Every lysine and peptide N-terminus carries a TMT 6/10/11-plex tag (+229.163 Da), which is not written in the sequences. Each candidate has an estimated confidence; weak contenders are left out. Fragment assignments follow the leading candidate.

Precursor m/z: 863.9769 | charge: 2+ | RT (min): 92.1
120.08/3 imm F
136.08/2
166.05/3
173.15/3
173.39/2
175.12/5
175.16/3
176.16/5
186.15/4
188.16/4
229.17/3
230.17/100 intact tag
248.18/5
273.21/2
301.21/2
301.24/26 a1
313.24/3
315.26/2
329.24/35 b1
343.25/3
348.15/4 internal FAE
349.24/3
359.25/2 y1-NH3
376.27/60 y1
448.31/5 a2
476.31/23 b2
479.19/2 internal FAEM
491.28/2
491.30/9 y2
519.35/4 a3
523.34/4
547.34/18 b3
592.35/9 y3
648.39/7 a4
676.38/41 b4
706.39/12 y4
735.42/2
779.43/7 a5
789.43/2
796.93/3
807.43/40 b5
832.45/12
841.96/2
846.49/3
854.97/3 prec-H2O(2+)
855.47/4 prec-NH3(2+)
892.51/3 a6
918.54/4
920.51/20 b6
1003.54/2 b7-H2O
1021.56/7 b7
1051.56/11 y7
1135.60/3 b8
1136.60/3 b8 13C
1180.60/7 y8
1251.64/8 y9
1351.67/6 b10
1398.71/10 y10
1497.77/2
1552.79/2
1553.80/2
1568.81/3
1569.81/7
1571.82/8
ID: VFAEMITNTDK
Confidence: 0.99
Mods: only the fixed ones
Formula: C71[13C]8H129N15[15N]2O23S
Calculated monoisotopic mass: 1725.9377 Da
Share of listed intensity explained: 81%
Bond coverage: 10 of 10
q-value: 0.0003
Source protein: Apoptosis inhibitor 5 homolog (cass, Q9V431)
Protein positions: 296-306
Organism: Drosophila melanogaster

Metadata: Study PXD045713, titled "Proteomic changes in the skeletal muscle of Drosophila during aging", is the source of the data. Sample origin: Drosophila melanogaster. The enzyme used for digestion was trypsin. Instrument used: Orbitrap Fusion. Fragmentation used: HCD.